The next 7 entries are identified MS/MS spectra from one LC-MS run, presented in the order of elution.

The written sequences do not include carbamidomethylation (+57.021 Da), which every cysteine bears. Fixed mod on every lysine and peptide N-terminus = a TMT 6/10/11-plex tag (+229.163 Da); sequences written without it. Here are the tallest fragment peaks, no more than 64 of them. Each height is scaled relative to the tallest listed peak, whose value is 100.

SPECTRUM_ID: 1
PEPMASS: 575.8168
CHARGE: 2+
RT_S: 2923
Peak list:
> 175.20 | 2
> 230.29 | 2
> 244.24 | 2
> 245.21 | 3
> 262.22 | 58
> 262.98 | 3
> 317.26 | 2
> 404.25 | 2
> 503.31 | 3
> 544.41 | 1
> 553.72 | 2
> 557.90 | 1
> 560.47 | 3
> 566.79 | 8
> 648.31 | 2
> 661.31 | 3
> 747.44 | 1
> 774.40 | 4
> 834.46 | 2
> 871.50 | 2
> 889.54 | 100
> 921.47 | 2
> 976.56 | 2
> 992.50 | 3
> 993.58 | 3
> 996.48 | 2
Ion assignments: 175.20 is y1, 245.21 is y2-17, 262.22 is y2, 317.26 is b1, 404.25 is b2, 503.31 is b3, 560.47 is b4, 566.79 is parent-18^2, 661.31 is b5, 774.40 is b6, 834.46 is y8, 871.50 is b7-18, 889.54 is b7, 976.56 is b8
Suggested sequence: SSVGTLDSR (very strong, 99%)

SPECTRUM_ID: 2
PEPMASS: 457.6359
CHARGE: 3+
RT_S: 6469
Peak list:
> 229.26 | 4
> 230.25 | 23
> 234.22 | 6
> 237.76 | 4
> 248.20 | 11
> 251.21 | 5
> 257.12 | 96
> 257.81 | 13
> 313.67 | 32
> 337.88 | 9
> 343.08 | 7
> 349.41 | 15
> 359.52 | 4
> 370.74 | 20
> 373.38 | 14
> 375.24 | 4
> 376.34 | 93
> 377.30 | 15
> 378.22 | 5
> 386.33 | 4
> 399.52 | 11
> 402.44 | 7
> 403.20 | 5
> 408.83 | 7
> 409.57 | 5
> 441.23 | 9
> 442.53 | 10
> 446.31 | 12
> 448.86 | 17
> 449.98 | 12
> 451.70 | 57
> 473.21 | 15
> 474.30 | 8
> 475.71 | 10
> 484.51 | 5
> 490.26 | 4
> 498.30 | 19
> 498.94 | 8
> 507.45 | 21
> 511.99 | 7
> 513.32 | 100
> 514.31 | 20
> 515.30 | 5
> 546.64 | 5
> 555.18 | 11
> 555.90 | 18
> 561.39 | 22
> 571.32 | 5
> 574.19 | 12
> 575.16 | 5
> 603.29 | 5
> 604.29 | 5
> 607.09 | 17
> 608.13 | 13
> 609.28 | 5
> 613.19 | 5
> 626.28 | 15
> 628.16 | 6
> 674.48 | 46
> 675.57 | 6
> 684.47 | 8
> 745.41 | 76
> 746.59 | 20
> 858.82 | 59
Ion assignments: 257.12 is y2^2, 313.67 is y3^2, 337.88 is b4^2, 349.41 is y4^2, 373.38 is b5^2, 376.34 is y1, 377.30 is y1 13C, 441.23 is y6^2, 451.70 is parent-18^3, 490.26 is b2, 498.30 is b7^2, 513.32 is y2, 514.31 is y2 13C, 561.39 is b3, 674.48 is b4, 675.57 is b4 13C, 745.41 is b5, 746.59 is b5 13C
Suggested sequence: IFALALHK (very strong, 99%)

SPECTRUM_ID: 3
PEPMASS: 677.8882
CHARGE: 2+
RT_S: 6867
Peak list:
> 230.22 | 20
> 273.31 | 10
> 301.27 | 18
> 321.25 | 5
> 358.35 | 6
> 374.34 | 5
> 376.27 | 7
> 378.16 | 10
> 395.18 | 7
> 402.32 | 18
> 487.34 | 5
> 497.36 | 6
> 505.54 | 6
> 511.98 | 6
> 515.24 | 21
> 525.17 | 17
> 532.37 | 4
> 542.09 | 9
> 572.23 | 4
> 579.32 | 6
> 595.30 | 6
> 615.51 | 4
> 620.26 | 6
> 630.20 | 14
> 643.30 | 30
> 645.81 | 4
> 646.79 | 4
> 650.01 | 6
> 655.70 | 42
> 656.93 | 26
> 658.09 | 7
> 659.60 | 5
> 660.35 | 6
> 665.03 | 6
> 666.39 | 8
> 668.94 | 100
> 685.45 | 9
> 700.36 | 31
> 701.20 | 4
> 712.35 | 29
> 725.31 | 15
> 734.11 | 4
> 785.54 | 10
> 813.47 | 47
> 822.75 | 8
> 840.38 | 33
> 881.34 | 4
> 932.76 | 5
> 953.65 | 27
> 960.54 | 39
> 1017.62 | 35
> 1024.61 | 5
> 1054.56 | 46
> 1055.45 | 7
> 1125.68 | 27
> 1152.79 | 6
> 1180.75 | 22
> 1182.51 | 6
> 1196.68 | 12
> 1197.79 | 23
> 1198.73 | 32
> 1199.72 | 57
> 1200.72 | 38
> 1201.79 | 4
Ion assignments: 273.31 is a1, 301.27 is b1, 321.25 is y2-17, 374.34 is a2, 378.16 is y3-17, 395.18 is y3, 402.32 is b2, 487.34 is a3, 497.36 is b3-18, 515.24 is b3, 525.17 is y4-17, 542.09 is y4, 615.51 is a4, 643.30 is b4, 668.94 is parent-18^2, 700.36 is b5, 701.20 is b5 13C, 712.35 is y6, 785.54 is a6, 813.47 is b6, 840.38 is y7, 953.65 is y8, 960.54 is b7, 1017.62 is b8, 1054.56 is y9, 1055.45 is y9 13C, 1180.75 is b9
Suggested sequence: ATLQGLFGYR (very strong, 99%)

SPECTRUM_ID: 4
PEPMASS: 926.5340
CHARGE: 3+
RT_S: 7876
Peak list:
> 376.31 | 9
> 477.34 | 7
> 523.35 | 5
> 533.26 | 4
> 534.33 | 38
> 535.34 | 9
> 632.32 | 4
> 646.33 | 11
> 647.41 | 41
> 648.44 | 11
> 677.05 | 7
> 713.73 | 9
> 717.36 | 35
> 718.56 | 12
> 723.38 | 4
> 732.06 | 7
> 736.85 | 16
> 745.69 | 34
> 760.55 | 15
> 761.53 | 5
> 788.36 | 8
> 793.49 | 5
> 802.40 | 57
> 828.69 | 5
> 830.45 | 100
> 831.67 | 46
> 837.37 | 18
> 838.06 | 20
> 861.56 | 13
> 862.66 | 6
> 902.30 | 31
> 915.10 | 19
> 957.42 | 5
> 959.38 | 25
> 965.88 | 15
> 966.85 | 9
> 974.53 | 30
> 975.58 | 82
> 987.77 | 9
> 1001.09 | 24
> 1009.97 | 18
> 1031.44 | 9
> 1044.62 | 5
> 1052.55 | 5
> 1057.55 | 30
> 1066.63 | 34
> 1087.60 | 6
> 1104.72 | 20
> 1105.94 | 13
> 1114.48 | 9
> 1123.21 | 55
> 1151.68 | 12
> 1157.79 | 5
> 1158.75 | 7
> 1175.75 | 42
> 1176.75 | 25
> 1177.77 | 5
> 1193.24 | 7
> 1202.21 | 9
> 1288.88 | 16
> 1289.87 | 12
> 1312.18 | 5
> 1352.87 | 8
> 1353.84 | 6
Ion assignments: 376.31 is y1, 477.34 is y2, 533.26 is b3, 534.33 is y3, 535.34 is y3 13C, 646.33 is b4, 647.41 is y4, 648.44 is y4 13C, 677.05 is b11^2, 713.73 is y11^2, 717.36 is b5, 736.85 is b12-17^2 or b12-18^2, 745.69 is b12^2, 760.55 is y5, 761.53 is y5 13C, 802.40 is b13^2, 830.45 is b6, 837.37 is b14^2, 861.56 is y6, 862.66 is y6 13C, 902.30 is b15^2, 959.38 is b16^2, 974.53 is y16^2, 975.58 is y7, 1009.97 is b17^2, 1031.44 is y17^2, 1066.63 is y18^2, 1087.60 is y8-17, 1104.72 is y8, 1123.21 is y19^2, 1175.75 is y9, 1176.75 is y9 13C, 1288.88 is y10, 1289.87 is y10 13C, 1352.87 is b11, 1353.84 is b11 13C
Suggested sequence: DTSLALPPLNTHLAENTILGTK (very strong, 99%)

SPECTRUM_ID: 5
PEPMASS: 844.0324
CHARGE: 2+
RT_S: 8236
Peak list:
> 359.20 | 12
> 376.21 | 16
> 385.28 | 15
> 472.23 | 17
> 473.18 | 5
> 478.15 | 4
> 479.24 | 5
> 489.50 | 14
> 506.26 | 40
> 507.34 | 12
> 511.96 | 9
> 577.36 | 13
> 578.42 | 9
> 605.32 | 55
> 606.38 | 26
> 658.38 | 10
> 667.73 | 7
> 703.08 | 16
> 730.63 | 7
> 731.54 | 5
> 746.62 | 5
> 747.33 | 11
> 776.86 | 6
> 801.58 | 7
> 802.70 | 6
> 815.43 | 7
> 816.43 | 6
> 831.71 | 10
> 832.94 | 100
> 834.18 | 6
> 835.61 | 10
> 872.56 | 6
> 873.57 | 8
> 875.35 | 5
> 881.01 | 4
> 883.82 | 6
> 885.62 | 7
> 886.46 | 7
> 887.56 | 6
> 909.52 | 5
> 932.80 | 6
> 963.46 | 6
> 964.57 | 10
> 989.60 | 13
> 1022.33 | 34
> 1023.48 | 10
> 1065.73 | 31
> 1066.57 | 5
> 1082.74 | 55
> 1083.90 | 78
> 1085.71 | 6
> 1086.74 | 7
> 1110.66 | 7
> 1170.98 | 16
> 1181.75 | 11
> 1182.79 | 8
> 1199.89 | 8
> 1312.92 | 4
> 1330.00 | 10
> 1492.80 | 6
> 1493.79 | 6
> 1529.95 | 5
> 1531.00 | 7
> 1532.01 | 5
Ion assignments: 359.20 is b1, 376.21 is y1, 472.23 is y2-17, 473.18 is y2-17 13C, 478.15 is a2, 489.50 is y2, 506.26 is b2, 507.34 is b2 13C, 577.36 is a3, 605.32 is b3, 606.38 is b3 13C, 730.63 is y4, 801.58 is y5, 815.43 is b5, 872.56 is y6, 886.46 is b6, 1082.74 is y8, 1085.71 is b8, 1181.75 is y9, 1182.79 is y9 13C
Suggested sequence: EFVPIAAQILK (very strong, 99%)

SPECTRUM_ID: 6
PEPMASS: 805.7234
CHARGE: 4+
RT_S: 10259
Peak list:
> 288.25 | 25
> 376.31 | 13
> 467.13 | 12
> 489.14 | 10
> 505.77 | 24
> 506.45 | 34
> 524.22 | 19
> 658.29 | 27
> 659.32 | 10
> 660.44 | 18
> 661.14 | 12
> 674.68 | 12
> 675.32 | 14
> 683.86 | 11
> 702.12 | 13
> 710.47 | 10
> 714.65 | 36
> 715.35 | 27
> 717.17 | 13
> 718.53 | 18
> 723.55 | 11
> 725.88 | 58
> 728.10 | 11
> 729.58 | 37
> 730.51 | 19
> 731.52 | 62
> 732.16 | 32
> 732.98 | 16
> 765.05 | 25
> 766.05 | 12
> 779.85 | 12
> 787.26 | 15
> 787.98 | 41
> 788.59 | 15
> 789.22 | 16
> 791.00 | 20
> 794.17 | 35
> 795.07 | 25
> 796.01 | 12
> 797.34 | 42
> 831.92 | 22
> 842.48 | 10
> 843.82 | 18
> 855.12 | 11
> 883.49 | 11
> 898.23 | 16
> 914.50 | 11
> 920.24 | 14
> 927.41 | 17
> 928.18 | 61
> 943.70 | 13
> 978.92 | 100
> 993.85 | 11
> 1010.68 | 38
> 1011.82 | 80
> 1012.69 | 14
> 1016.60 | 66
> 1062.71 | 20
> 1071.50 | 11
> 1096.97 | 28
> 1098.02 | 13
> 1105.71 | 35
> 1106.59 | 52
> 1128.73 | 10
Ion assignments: 288.25 is y2, 658.29 is y5, 659.32 is y5 13C, 729.58 is y6, 730.51 is y6 13C, 765.05 is b14^2, 842.48 is y7, 1010.68 is y9, 1011.82 is b19^2, 1105.71 is b21^2, 1106.59 is b10
Suggested sequence: AGVVAPLVGLLTAHPDLPATSPALAEQLLR (strong, 90%)

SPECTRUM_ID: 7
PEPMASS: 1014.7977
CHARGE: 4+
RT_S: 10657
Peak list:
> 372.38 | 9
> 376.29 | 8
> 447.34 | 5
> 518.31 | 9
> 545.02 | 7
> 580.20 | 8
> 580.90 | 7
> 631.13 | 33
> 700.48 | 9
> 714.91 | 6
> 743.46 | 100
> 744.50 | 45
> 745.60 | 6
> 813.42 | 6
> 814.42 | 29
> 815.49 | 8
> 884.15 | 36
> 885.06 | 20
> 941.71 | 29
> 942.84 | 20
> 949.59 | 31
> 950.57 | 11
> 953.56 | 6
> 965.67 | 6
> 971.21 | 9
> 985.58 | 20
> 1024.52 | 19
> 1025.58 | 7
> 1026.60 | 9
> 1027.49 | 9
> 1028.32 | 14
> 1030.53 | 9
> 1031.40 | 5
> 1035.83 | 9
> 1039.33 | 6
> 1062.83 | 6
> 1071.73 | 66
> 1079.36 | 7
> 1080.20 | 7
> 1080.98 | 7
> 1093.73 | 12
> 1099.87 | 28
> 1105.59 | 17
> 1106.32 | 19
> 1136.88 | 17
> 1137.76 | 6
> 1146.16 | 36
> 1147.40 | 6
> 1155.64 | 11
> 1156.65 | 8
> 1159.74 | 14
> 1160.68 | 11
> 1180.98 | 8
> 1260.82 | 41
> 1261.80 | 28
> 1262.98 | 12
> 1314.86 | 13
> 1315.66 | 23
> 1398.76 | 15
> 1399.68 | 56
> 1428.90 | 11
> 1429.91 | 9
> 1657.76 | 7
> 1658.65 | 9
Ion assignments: 372.38 is y6^2, 376.29 is y1, 447.34 is y2, 518.31 is y3, 545.02 is b7^2, 631.13 is b9^2, 700.48 is b4, 743.46 is y6, 744.50 is y6 13C, 813.42 is b5, 814.42 is y7, 815.49 is y7 13C, 884.15 is y16^2, 941.71 is b6, 942.84 is b6 13C, 949.59 is y17^2, 1026.60 is y19-18^2, 1035.83 is y19^2 or b18-18^2, 1079.36 is y20^2, 1136.88 is b20-18^2, 1159.74 is b8, 1160.68 is b8 13C, 1260.82 is b9, 1261.80 is b9 13C, 1314.86 is y25^2, 1398.76 is y27^2, 1428.90 is b11, 1429.91 is b11 13C, 1657.76 is b30^2
Suggested sequence: EDLLLQFATPAPTATTSTAMPSVEDLIAQAPGAAAK (strong, 90%)

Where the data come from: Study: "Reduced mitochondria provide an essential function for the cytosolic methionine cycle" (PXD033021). Derived from Paratrimastix pyriformis. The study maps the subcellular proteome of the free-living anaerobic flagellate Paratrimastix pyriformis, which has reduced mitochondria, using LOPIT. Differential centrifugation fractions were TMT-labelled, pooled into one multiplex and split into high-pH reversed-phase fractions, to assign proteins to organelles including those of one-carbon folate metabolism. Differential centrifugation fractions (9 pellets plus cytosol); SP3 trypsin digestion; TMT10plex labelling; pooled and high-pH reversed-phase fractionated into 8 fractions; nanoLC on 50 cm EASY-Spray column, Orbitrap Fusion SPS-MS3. Digestion was done with trypsin. Instrument = Orbitrap Fusion; fragmentation = CID. Fragment tolerance: 0.5 m/z.